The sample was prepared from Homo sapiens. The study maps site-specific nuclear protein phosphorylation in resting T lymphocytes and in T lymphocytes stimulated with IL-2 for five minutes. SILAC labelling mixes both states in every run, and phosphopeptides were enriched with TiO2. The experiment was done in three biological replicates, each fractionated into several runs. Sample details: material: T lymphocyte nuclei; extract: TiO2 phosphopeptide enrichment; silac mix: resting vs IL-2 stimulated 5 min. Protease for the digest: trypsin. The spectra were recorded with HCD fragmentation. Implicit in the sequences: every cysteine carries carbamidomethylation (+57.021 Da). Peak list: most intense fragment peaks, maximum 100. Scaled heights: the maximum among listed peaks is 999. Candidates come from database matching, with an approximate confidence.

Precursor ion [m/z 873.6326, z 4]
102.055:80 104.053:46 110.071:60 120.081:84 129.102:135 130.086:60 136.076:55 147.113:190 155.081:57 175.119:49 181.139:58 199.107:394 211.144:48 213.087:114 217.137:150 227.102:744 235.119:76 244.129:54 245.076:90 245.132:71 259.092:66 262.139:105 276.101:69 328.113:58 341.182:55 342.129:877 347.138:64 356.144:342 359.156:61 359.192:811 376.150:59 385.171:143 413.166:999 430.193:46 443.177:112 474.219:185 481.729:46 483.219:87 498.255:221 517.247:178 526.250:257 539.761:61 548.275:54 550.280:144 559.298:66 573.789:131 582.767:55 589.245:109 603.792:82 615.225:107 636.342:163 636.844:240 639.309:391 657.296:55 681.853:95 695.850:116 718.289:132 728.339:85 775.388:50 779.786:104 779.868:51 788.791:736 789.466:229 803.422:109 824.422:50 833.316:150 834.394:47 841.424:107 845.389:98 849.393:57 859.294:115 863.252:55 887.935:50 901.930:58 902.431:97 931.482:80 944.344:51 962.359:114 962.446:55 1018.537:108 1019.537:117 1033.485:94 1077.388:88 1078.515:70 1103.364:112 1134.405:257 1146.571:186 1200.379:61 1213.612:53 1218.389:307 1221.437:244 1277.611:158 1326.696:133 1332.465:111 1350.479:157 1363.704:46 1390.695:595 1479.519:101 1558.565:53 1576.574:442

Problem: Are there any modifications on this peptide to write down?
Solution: Yes, list oxidation on M10.

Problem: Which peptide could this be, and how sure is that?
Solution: {"MLPHAPGVQM(ox)QAIPEDAIPEESGDEDEDDPDK": "very high, 99%"}

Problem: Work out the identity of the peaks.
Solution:
- 413.17: internal-PEDA
- 342.13: internal-PED
- 359.19: y3
- 227.10: internal-PE
- 788.79: y14^2
- 1390.70: b13
- 1576.57: y14
- 199.11: internal-PE-CO
- 639.31: b12^2
- 356.14: internal-PEE
- 526.25: internal-PEDAI
- 1134.41: y10
- 1221.44: y11
- 147.11: y1
- 474.22: y4
- 1277.61: b12
- 1350.48: y12
- 833.32: y7
- 217.14: a2
- 550.28: b5
- 129.10: y1-H2O
- 1326.70: b13-CH4SO
- 718.29: y6
- 695.85: b13^2
- 962.36: y8
- 213.09: internal-DP
- 443.18: internal-PEES
- 1332.47: y12-H2O
- 803.42: b8
- 589.25: y5
- 615.23: internal-PEESGD
- 262.14: y2
- 779.79: y14-H2O^2
- 1479.52: y13
- 902.43: b17^2 M+1
- 245.08: internal-ED
- 1077.39: y9
- 603.79: b11^2
- 102.06: immonium E
- 931.48: b9
- 235.12: internal-PH
- 245.13: b2
- 1078.52: b10
- 276.10: internal-QM(ox)
- 559.30: internal-PHAPGV
- 259.09: internal-EE
- 347.14: internal-M(ox)QA
- 539.76: b10^2
- 110.07: immonium H
- 130.09: y1-NH3
- 328.11: internal-DDP
- 901.93: b17^2
- 155.08: internal-PG
- 341.18: y3-H2O
- 244.13: y2-H2O
- 1558.57: y14-H2O
- 1213.61: b12-CH4SO
- 944.34: y8-H2O
- 211.14: internal-LP
- 104.05: immonium M